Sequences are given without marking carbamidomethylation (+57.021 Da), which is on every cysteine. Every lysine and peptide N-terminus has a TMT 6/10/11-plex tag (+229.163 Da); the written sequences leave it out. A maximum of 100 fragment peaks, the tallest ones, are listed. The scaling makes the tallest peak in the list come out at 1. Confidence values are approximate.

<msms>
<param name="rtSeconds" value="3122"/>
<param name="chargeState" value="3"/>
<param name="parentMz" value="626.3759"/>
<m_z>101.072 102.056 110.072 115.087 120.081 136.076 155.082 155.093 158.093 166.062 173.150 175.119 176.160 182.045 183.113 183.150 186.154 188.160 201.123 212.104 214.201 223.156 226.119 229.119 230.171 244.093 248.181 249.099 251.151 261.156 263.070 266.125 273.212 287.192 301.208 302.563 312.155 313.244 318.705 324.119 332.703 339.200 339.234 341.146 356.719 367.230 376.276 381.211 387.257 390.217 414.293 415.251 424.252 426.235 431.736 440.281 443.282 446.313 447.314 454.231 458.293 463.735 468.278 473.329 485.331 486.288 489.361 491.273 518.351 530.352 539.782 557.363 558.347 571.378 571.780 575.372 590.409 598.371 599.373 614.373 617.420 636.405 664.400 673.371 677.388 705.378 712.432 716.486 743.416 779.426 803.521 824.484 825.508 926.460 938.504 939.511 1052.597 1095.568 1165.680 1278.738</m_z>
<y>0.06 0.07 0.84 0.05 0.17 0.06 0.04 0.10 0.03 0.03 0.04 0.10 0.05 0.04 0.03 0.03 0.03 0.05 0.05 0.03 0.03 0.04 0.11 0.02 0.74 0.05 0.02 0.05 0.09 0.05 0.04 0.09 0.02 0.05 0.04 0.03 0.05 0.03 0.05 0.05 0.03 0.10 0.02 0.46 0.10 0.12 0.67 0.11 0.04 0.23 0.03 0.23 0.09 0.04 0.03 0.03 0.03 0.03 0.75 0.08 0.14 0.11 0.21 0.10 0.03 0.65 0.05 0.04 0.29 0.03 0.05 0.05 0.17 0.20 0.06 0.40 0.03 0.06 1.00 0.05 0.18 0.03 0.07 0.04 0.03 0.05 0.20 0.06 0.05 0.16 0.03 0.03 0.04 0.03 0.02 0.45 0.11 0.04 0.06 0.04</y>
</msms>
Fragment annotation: imm. Q at 101.07, imm. H at 110.07, int DL-CO at 201.12, int LH-CO at 223.16, int PQ at 226.12, int DL at 229.12, cleaved tag at 230.17, int QD at 244.09, int LH at 251.15, int HQ at 266.13, b1 at 287.19, int LPQ at 339.20, int PQD at 341.15, y4^2 at 356.72, y1 at 376.28, a2 at 387.26, b2 at 415.25, y2 at 447.31, int LPQD at 454.23, a3 at 458.29, b3-H2O at 468.28, b3 at 486.29, y3-H2O at 557.36, y3-NH3 at 558.35, a4 at 571.38, y3 at 575.37, b4 at 599.37, y4 at 712.43, b6 at 824.48, b7 at 939.51, b8 at 1052.60, b9 at 1165.68, y9 at 1278.74
Best match: GQALPQDLLHQAK, 0.99
Modifications: only the fixed ones | Formula: C78[13C]8H143N21[15N]2O23 | Precursor error: +6.5 ppm | Bond coverage: 11 of 12 | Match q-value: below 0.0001 | Neutral mass: 1876.106 Da | Stretches of unproven order: P5-Q6
Probably co-isolated: ALAEEVEVQDGPNDDGEM(ox)FM(ox)RPGK [z=5] - b2 at 414.29, b3 at 485.33, y3 at 530.35, b4 at 614.37, b5 at 743.42

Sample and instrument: Sample: Mus musculus. Conditions of this sample: material: skeletal muscle. Proteins were proteolysed with trypsin. The peptides were measured on Q Exactive HF.